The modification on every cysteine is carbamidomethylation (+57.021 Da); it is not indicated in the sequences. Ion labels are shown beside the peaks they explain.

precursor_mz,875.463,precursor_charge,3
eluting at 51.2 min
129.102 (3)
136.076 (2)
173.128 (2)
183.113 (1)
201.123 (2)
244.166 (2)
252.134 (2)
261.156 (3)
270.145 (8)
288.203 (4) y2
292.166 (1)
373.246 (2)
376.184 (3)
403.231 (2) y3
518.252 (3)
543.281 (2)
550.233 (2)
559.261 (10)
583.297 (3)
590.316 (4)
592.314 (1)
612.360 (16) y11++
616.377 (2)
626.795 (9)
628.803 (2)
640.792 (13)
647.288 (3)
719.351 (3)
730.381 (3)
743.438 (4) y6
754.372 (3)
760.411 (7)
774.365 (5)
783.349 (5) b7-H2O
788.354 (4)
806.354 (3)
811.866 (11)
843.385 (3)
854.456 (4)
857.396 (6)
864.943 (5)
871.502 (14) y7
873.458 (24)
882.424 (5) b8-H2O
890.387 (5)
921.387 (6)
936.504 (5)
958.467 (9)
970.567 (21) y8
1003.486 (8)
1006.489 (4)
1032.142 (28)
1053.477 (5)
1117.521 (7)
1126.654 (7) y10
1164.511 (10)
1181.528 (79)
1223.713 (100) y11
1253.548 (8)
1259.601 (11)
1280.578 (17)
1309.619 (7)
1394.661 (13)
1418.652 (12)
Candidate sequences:
* EEKELGDVSTLAEPGVVQQLVDLR (high)
Modifications: none; Chemical formula: C113H190N30O41; Bonds covered: 7 of 23; Order not shown by the fragments: E1-E13, G15-V16, Q19-V21, L23-R24

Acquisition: Organism of origin: Polytomella sp. SAG 198.80. Enzyme used for proteolysis: trypsin. For these measurements the instrument was Q Exactive HF.